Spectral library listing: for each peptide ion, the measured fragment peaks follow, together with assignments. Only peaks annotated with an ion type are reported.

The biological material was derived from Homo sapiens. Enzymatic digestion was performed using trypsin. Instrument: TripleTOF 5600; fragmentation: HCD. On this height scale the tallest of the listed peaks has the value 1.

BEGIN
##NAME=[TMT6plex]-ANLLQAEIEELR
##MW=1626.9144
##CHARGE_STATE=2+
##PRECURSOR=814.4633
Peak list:
(158.092, 0.14) y1-NH3
(175.119, 0.46) y1
(200.139, 0.06) internal-NL-CO
(215.139, 0.07) internal-EI-CO
(228.134, 0.06) internal-NL
(230.170, 1.00) cleaved tag
(242.150, 0.06) internal-LQ
(243.134, 0.08) internal-EI
(271.177, 0.10) y2-NH3
(273.213, 0.18) a1
(288.203, 0.41) y2
(301.207, 0.23) b1
(329.146, 0.06) internal-QAE
(372.174, 0.06) internal-EIE
(387.256, 0.11) a2
(415.251, 0.42) b2
(417.246, 0.12) y3
(500.340, 0.26) a3
(528.334, 0.44) b3
(641.417, 0.33) b4
(659.372, 0.14) y5
(769.476, 0.25) b5
(840.510, 0.15) b6
(859.453, 0.11) y7
(987.510, 0.07) y8
(1100.589, 0.10) y9
END
ID confidence: confident

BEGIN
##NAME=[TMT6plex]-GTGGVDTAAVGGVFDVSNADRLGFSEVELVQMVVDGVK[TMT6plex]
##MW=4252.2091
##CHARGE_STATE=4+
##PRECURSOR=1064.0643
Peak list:
(120.081, 0.24) imm. F
(228.134, 0.11) internal-VQ
(230.170, 1.00) cleaved tag
(376.277, 0.89) y1
(502.286, 0.11) b4
(532.368, 0.70) y3
(601.353, 0.18) b5
(647.394, 0.38) y4
(716.380, 0.41) b6
(746.460, 0.36) y5
(817.432, 0.11) b7
(845.532, 0.21) y6
(888.465, 0.31) b8
(959.503, 0.66) b9
(976.571, 0.12) y7
(1058.565, 0.26) b10
(1088.543, 0.11) b21++
(1115.593, 0.10) b11
(1172.617, 0.17) b12
(1173.605, 0.15) b23++
(1355.181, 0.17) b26++
(1469.228, 0.21) b28++
END
ID confidence: confident

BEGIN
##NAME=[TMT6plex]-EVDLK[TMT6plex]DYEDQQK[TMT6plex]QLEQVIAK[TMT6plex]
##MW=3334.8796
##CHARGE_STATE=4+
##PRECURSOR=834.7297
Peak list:
(230.171, 1.00) cleaved tag
(331.219, 0.12) a1
(359.214, 0.23) b1
(371.195, 0.04) internal-QLE
(376.278, 0.26) y1
(430.289, 0.05) a2
(447.315, 0.30) y2
(458.285, 0.09) b2
(486.327, 0.04) internal-QK[TMT6plex]
(560.401, 0.17) y3
(573.312, 0.42) b3
(579.847, 0.21) b6++
(586.380, 0.07) internal-DLK[TMT6plex]
(659.474, 0.10) y4
(661.377, 0.05) b7++
(686.397, 0.07) b4
(783.415, 0.18) b9++
(787.526, 0.04) y5
(850.474, 0.04) b15+++
(916.570, 0.04) y6
(1158.697, 0.06) b6
END
ID confidence: confident